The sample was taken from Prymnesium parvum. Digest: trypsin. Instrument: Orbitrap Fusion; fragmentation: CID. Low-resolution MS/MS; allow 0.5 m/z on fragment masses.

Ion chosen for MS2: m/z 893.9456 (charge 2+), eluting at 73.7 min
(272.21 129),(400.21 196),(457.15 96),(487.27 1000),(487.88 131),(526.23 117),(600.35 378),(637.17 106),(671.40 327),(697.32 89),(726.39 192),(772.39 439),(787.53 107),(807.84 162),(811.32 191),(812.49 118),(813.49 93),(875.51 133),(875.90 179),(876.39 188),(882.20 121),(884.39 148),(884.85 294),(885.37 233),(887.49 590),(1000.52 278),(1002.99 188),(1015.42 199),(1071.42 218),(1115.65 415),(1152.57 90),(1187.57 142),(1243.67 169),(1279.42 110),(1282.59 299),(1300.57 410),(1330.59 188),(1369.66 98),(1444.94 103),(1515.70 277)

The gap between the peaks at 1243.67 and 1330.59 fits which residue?
Observed difference: 86.92. Matching residue: serine (S). Residue mass: 87.03.

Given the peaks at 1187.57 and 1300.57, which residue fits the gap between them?
The distance between the peaks is 113.00, which fits the residue mass of leucine or isoleucine (L/I), 113.08.

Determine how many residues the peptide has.
Residue count: 17.

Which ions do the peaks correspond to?
272.21 (y2 +PR) | 400.21 (y3 +Q) | 487.27 (y4 +S) | 600.35 (y5 +I) | 671.40 (y6 +A) | 772.39 (y7 +T) | 887.49 (y8 +D) | 1000.52 (y9 +I) | 1115.65 (y10 +D) | 1243.67 (y11 +Q) | 1330.59 (y12 +S) | 807.84 (y15(2+) +GLN) | 457.15 (b5) | 1015.42 (b10) | 1187.57 (b12 +TA) | 1300.57 (b13 +I) | 1515.70 (b15 +SQ) | 526.23 (b6-18) | 1282.59 (b13-18) | 1369.66 (b14-18) | 884.85 (p-18(2+))

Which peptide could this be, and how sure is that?
1. ATGLNSQDIDTAISQPR - near certain

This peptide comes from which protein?
ABC1 atypical kinase-like domain-containing protein (AB1Y20_015845, A0AB34JZP6), residues 621 to 637.

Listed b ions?
b5, b10, b12, b13 and b15.

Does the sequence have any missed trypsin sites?
Zero.